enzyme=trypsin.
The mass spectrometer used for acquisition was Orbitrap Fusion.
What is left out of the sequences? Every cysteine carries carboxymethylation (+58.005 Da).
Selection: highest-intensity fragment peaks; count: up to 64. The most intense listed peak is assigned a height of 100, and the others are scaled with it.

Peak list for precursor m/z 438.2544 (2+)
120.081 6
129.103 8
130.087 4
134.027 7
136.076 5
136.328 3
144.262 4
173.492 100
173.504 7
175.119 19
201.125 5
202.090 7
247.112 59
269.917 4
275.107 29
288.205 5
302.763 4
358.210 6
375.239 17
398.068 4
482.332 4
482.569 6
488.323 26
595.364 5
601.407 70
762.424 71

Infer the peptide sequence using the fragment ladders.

Since the precursor at m/z 438.2544 has charge 2+, its neutral mass is 874.494 Da.

Starting from water plus a proton (19.018), the y series reads from the C-terminus:
y1 175.119: +156.101 = R
y2 288.205: +113.086 = L/I
y3 375.239: +87.034 = S
y4 488.323: +113.084 = L/I
y5 601.407: +113.084 = L/I
y6 762.424: +161.017 = C(+58.01)
Last y ion to MH+: 113.08 = L/I

ICLLSLR is the matched peptide, and its calculated mass is 874.495 Da. The masses do not tell L from I, so that choice is not read from the ladders.

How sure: 99%
Fragment annotation: 175.119 y1+, 288.205 y2+, 375.239 y3+, 488.323 y4+, 601.407 y5+, 762.424 y6+, 275.107 b2+, 358.210 y3-NH3+, 247.112 a2+, 201.125 internal LS